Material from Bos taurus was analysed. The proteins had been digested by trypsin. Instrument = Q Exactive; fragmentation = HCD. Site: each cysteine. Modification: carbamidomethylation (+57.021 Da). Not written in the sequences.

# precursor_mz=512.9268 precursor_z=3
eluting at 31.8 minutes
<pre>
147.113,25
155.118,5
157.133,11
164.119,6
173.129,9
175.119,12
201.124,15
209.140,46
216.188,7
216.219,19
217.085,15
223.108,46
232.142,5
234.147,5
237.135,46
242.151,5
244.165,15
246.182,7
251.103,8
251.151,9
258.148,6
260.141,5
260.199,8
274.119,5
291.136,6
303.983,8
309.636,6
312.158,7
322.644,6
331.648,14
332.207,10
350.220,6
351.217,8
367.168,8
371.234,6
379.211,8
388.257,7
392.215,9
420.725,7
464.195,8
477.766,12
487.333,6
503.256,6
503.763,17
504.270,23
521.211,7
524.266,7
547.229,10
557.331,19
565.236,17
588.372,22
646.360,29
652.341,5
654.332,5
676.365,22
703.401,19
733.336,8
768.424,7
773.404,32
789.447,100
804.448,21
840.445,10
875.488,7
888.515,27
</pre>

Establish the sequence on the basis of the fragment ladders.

Taking the precursor at m/z 512.9268 with its charge of 3+, we get a neutral mass of 1535.759 Da.

y fragments, read from the C-terminus, starting with one water and one proton (19.018):
y1 147.113: +128.095 = K
y2 260.199: +113.086 = L/I
y3 388.257: +128.058 = Q
y4 487.333: +99.076 = V
y5 588.372: +101.039 = T
y6 703.401: +115.029 = D
y7 804.448: +101.047 = T
y8 875.488: +71.040 = A
Remaining mass between the last y ion and MH+: 661.28 = a gap, left open

Reading the b ions from the N-terminus, with a proton (1.007) as the start:
b? 464.195: +463.188 = a gap, left open
b? 565.236: +101.041 = T
b? 733.336: +168.100 = a mass that would fit A + P

Between the cleavages of b 565.236 and y 875.488, by the precursor mass: 97.05 = P

These steps get as far as (463.188 Da)TPATDTVQLK, leaving the gaps open. Leu and Ile weigh the same, so both are written L.

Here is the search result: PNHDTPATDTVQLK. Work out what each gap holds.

The gap of 463.188 is PNHD, calculated 463.182.
Whole peptide: calculated 1535.758 Da, measured 1535.759.

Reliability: 99%
Interpreted peaks: 147.113 is y1, 260.199 is y2, 388.257 is y3, 487.333 is y4, 244.165 is y4^2, 588.372 is y5, 703.401 is y6, 804.448 is y7, 875.488 is y8, 464.195 is b4, 565.236 is b5, 331.648 is b6^2, 733.336 is b7, 367.168 is b7^2, 371.234 is y3-NH3, 477.766 is y9-H2O^2, 654.332 is y12-H2O^2, 547.229 is b5-H2O, 274.119 is b5-H2O^2, 322.644 is b6-H2O^2